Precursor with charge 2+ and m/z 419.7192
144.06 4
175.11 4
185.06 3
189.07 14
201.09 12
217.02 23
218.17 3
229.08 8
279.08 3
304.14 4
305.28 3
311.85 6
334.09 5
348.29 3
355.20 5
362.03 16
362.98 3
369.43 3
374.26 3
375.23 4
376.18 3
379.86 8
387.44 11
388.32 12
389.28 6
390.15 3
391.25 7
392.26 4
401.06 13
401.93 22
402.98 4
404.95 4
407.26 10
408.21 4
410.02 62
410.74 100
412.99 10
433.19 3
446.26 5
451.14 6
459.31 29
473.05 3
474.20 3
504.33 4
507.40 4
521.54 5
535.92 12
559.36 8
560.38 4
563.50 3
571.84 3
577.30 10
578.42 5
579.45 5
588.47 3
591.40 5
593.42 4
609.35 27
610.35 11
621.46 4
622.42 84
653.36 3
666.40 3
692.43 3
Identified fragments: 388.32: y4, 459.31: y5, 622.42: y6, 217.02: b2, 451.14: b4, 692.43: b7, 201.09: y2-NH3, 362.03: b3-H2O, 433.19: b4-H2O, 189.07: a2, 410.74: parent-H2O²⁺, 362.98: b3-H2O iso1
Likeliest peptide: DTYAGLAK
Match probability: 0.99
Other contenders: nothing close
Mods: none
Calculated monoisotopic mass: 837.4232 Da
Error: +0.7 ppm
Share of listed intensity explained: 46%
Bond coverage: 4 of 7
Observed mass: 837.424 Da
Stretches of unproven order: D1-T2, G5-A7

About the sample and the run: The proteins underwent trypsin digestion. Fragmentation was carried out by CID, with LTQ Orbitrap Velos as the instrument. MS2 resolution: low (0.5 m/z tolerance).